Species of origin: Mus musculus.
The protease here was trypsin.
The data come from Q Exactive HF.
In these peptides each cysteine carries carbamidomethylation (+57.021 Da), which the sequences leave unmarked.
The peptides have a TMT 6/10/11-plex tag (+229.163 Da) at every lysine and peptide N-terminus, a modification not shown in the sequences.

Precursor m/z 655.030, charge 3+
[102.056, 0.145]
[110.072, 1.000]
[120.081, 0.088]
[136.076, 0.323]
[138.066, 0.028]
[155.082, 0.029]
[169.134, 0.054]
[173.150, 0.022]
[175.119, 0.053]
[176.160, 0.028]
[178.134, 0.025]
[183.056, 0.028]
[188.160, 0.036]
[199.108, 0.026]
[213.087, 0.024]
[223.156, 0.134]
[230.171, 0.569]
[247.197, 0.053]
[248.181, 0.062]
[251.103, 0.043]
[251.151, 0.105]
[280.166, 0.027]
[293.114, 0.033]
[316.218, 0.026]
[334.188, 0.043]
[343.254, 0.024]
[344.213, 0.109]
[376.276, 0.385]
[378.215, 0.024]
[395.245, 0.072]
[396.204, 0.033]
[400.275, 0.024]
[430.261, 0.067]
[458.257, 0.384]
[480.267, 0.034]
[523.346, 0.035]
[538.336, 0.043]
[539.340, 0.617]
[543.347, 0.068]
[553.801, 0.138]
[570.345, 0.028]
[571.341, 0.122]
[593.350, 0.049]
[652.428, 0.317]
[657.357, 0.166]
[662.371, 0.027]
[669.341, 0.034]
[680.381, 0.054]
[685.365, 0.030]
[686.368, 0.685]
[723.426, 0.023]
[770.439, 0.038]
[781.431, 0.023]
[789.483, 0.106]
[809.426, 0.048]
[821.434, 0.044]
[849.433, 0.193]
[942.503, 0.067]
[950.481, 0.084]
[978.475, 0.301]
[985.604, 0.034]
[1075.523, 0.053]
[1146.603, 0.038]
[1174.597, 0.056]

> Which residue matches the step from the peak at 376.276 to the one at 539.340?
The interval measures 163.064 and matches tyrosine (Y), residue mass 163.063.

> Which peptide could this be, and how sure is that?
1) NNIDYEPVHLYK	very high

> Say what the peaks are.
{"102.056": "imm. E", "110.072": "imm. H", "136.076": "imm. Y", "223.156": "int(HL-CO)", "230.171": "cleaved tag", "251.151": "int(HL)", "293.114": "int(YE)", "316.218": "a1", "334.188": "int(PVH)", "344.213": "b1", "376.276": "y1", "395.245": "y4^2+", "430.261": "a2", "458.257": "b2", "539.340": "y2", "543.347": "a3", "571.341": "b3", "652.428": "y3", "669.341": "b4-NH3", "686.368": "b4", "789.483": "y4", "821.434": "a5", "849.433": "b5", "950.481": "a6", "978.475": "b6", "985.604": "y6", "1075.523": "b7", "1146.603": "a8", "1174.597": "b8"}